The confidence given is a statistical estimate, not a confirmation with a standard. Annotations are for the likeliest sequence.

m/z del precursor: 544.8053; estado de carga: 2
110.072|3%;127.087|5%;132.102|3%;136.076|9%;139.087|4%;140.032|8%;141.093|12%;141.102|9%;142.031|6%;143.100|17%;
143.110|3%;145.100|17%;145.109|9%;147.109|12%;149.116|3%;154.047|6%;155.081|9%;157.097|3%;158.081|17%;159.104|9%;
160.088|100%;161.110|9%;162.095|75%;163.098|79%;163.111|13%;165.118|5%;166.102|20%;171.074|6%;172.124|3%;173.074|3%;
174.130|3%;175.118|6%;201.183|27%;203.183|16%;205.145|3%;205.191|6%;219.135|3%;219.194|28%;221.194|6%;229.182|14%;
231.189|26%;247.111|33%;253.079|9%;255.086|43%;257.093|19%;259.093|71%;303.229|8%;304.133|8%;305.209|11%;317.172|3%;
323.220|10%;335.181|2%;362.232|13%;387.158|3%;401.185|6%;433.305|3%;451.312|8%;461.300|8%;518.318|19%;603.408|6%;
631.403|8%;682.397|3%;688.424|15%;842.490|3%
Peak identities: y2 (247.111), y3 (304.133), whole tag (305.209), b1 (362.232), y4 (401.185), a2 (433.305), b2 (461.300), b3 (518.318), a4 (603.408), b4 (631.403), b5 (688.424), b7 (842.490)
Plausible peptides: {"(itraq8)-GVGLGPGPM": "85%"}
Chemical formula: C41[13C]7H81N12[15N]O13S
Calculated monoisotopic mass: 1087.6003 Da
Precursor mass error: -3.9 ppm
Matched intensity: 14%
Bond coverage: 7 of 8
Source protein: Collagen alpha-2(I) chain (COL1A2, P08123)
Location: 85-93
Neutral mass: 1087.596 Da
Specificity: one end was not made by the enzyme
Order taken from the database: P8-M9

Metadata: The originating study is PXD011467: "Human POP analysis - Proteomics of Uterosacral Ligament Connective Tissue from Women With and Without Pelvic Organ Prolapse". Origin (species): Homo sapiens. Sample conditions: material: uterosacral ligament connective tissue. Digestion enzyme: trypsin. Which instrument? Q Exactive.